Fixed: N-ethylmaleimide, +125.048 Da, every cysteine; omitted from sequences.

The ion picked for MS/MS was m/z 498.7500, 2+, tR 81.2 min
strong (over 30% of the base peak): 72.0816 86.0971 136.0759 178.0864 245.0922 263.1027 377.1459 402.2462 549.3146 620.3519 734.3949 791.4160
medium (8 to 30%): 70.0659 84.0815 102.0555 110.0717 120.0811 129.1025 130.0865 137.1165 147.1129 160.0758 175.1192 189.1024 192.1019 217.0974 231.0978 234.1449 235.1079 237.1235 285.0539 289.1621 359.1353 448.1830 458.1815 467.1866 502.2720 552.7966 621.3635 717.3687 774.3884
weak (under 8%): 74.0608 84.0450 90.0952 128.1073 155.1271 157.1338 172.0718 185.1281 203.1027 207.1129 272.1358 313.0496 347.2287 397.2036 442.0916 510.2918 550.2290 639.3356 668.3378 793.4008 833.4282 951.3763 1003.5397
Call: [+42.0106]-YGNAFLNR - 0.90
Error: +3.0 ppm | Share of listed intensity explained: 63% | Cleavages seen: 7 of 7 | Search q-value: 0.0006 | Protein's organism: Drosophila melanogaster
Peak assignments: 86.0971 is imm(L/I), 120.0811 is imm(F), 136.0759 is imm(Y), 172.0718 is int(GN), 175.1192 is y1, 178.0864 is a1, 235.1079 is a2, 245.0922 is b2-H2O, 263.1027 is b2, 272.1358 is y2-NH3, 289.1621 is y2, 359.1353 is b3-H2O, 377.1459 is b3, 402.2462 is y3, 448.1830 is b4, 549.3146 is y4, 620.3519 is y5, 717.3687 is y6-NH3, 734.3949 is y6, 774.3884 is y7-NH3, 791.4160 is y7

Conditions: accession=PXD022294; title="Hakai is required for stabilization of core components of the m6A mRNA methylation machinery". The sample originates from Drosophila melanogaster. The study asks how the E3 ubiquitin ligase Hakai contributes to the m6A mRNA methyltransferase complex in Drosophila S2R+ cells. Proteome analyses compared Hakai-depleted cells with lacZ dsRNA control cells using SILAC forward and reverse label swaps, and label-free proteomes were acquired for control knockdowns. Sample details: strain: S2R+; material: cells; silac mix: Hakai knockdown (heavy) vs lacZ control knockdown (light), forward. Enzyme used for proteolysis: trypsin. The measurements used Q Exactive Plus as the mass spectrometer and HCD for fragmentation.